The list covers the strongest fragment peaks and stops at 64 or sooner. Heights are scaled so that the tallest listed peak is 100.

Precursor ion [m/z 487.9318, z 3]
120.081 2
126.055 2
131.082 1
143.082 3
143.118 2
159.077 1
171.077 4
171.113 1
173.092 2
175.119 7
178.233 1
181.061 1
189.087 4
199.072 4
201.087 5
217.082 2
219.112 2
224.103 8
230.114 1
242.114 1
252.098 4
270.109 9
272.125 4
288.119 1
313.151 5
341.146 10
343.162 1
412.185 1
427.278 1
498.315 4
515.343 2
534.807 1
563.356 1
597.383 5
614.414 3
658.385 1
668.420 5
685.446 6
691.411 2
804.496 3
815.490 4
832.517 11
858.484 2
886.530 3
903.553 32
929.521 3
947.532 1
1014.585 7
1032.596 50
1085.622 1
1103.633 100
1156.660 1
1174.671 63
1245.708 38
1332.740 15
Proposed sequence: ESAAAEAFAVALRR
Match probability: 99%
Could also be: n/a
Elemental formula: C63H104N20O20 | Calculated monoisotopic mass: 1460.7736 Da | Mass error: -0.0 ppm | Cleavages seen: 11 of 13 | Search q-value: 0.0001 | Neutral mass: 1460.774 Da | Order not shown by the fragments: A11-R13
Assignments: 120.08 [imm. F], 131.08 [internal SA-CO], 143.08 [internal AA], 143.12 [internal AV-CO], 159.08 [internal SA], 171.11 [internal AV], 173.09 [internal AE-CO], 175.12 [y1], 189.09 [a2], 199.07 [b2-H2O], 201.09 [internal AE], 217.08 [b2], 219.11 [internal AF], 230.11 [internal SAA], 270.11 [b3-H2O], 272.13 [internal AAE], 288.12 [b3], 341.15 [b4-H2O], 343.16 [internal AAAE], 412.19 [b5-H2O], 427.28 [y3-NH3], 498.32 [y4-NH3], 515.34 [y4], 597.38 [y5-NH3], 614.41 [y5], 668.42 [y6-NH3], 685.45 [y6], 815.49 [y7-NH3], 832.52 [y7], 886.53 [y8-NH3], 903.55 [y8], 1014.59 [y9-H2O], 1032.60 [y9], 1085.62 [y10-H2O], 1103.63 [y10], 1156.66 [y11-H2O], 1174.67 [y11], 1245.71 [y12], 1332.74 [y13]

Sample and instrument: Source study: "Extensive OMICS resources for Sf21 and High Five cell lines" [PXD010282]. The study covers Spodoptera frugiperda and Trichoplusia ni. Proteins were cut into peptides with trypsin. Note that fragments of known charge are reported as if singly charged.